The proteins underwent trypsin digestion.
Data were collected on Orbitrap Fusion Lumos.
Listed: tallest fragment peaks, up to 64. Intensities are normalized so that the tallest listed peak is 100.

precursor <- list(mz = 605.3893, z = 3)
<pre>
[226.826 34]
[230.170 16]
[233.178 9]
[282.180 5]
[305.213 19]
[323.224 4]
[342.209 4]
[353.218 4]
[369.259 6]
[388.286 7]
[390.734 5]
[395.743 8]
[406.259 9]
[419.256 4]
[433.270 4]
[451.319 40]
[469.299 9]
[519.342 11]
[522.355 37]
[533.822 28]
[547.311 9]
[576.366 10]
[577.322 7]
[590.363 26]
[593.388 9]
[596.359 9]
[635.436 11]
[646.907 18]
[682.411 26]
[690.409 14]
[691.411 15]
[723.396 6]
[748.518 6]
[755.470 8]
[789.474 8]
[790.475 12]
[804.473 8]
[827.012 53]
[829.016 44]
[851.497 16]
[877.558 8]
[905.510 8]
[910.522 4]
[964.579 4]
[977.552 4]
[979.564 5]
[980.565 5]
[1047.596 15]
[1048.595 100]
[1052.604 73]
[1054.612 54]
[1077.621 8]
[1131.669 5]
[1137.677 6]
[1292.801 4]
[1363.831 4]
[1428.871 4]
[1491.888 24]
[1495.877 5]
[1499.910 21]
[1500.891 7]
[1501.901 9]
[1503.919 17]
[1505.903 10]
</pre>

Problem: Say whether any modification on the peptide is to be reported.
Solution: Yes: a TMTpro tag on the N-terminus, a TMTpro tag on K1, deamidation on Q3 and a TMTpro tag on K8.

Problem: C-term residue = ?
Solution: K (lysine).

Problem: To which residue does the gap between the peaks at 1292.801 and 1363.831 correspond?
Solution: Difference 71.030, in line with alanine (A) (residue mass 71.037).

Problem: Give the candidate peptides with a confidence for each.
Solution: (+304.21)-K(+304.21)AQ(+0.98)ELLAK(+304.21)
Probability: 95%

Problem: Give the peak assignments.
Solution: 451.319 [y1], 522.355 [y2], 635.436 [y3], 748.518 [y4], 877.558 [y5], 369.259 [b1++], 469.299 [b3++], 533.822 [b4++], 590.363 [b5++], 1292.801 [b6], 646.907 [b6++], 1363.831 [b7], 682.411 [b7++], 305.213 [tag ion]

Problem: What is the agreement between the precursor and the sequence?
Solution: The calculated value is m/z 605.3904, and the resulting error is -1.9 ppm.